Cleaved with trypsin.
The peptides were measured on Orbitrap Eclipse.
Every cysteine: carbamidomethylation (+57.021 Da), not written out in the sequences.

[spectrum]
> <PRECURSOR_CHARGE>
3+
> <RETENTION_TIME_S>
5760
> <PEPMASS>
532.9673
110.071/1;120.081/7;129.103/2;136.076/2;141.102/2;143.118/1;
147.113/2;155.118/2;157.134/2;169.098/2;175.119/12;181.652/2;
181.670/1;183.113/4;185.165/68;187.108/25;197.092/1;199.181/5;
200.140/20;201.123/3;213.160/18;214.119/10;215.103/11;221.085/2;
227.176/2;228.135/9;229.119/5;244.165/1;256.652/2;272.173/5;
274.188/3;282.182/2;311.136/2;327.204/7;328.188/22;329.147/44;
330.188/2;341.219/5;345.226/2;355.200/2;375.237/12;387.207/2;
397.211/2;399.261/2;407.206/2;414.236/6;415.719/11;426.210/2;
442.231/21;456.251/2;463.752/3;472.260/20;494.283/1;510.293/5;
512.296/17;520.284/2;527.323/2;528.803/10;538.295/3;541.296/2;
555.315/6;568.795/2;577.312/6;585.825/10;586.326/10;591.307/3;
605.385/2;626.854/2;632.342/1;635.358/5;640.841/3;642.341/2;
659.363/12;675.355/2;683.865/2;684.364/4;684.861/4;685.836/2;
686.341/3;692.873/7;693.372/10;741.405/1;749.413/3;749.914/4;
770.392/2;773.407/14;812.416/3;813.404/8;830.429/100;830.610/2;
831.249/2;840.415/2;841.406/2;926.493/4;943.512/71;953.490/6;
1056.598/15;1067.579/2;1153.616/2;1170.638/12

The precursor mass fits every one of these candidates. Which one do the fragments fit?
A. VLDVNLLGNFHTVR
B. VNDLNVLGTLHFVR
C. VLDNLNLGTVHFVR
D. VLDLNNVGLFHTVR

VLDVNLLGNFHTVR, labeled A. b and y ions that find a matching peak: 23 for A, 7 for B, 9 for C and 13 for D.

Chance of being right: 99%
Fragment matches: 110.071 [immonium H], 120.081 [immonium F], 175.119 [y1], 183.113 [internal TV-18], 185.165 [a2], 187.108 [internal DV-28], 199.181 [internal LL-28], 200.140 [internal NL-28], 201.123 [internal TV], 213.160 [b2], 214.119 [internal VN], 215.103 [internal DV], 227.176 [internal LL], 228.135 [internal NL], 229.119 [internal LD], 256.652 [y4(2+)], 274.188 [y2], 327.204 [internal VNL], 328.188 [b3], 329.147 [internal DVN], 330.188 [y5(2+)], 341.219 [internal NLL], 375.237 [y3], 387.207 [y6(2+)], 407.206 [y7-17(2+)], 415.719 [y7(2+)], 442.231 [internal LDVN], 472.260 [y8(2+)], 494.283 [y4-18], 512.296 [y4], 520.284 [y9-17(2+)], 528.803 [y9(2+)], 541.296 [b5], 577.312 [y10-17(2+)], 585.825 [y10(2+)], 586.326 [y10(2+) iso1], 635.358 [y11(2+)], 642.341 [y5-17], 659.363 [y5], 683.865 [y12-18(2+)], 684.364 [y12-17(2+)], 684.861 [y12-17(2+) iso1], 692.873 [y12(2+)], 693.372 [y12(2+) iso1], 749.413 [y13(2+)], 749.914 [y13(2+) iso1], 773.407 [y6], 812.416 [y7-18], 813.404 [y7-17], 830.429 [y7], 926.493 [y8-17], 943.512 [y8], 1056.598 [y9], 1153.616 [y10-17], 1170.638 [y10]